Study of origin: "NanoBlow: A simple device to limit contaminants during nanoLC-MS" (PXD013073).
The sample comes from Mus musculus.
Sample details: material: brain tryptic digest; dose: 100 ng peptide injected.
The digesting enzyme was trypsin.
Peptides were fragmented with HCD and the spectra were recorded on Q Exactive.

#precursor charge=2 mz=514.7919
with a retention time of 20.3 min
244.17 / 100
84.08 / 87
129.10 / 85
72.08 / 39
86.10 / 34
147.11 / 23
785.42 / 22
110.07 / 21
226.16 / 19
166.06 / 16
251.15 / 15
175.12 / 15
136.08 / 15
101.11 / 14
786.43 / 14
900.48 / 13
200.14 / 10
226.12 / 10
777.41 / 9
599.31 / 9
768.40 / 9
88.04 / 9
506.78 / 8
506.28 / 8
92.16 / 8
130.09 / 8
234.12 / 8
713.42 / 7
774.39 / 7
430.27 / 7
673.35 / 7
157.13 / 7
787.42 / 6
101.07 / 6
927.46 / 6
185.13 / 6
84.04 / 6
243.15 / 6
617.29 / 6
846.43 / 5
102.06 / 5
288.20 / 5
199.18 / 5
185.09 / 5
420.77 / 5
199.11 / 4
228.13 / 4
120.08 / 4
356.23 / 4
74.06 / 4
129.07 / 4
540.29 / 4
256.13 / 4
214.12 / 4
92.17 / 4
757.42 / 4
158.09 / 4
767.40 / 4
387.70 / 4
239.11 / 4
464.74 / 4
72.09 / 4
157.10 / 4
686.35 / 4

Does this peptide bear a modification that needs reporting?
No modifications to list.

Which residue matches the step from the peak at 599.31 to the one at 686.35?
Measured gap 87.04 versus residue mass 87.03: a match to serine (S).

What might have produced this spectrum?
KNIQDSVPK [0.99]

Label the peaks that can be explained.
72.08,imm V
84.04,imm Q-NH3
84.08,imm K-NH3
86.10,imm L/I
88.04,imm D
101.07,imm Q
101.11,a_1
129.10,y_1-H2O
130.09,y_1-NH3
147.11,y_1
200.14,NI-CO internal
226.12,b_2-NH3
226.16,y_2-H2O
228.13,NI internal
243.15,b_2
244.17,y_2
356.23,b_3
430.27,y_4
506.28,precursor-NH3++
506.78,precursor-NH3++ isotope
599.31,b_5
673.35,y_6
686.35,b_6
757.42,a_7
767.40,b_7-H2O
768.40,b_7-NH3
785.42,b_7
786.43,y_7
900.48,y_8

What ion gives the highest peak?
mz=244.17; ion=y_2; description=the last 2 residues (PK), charge 1+

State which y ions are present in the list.
y1, y2, y4, y6, y7 and y8.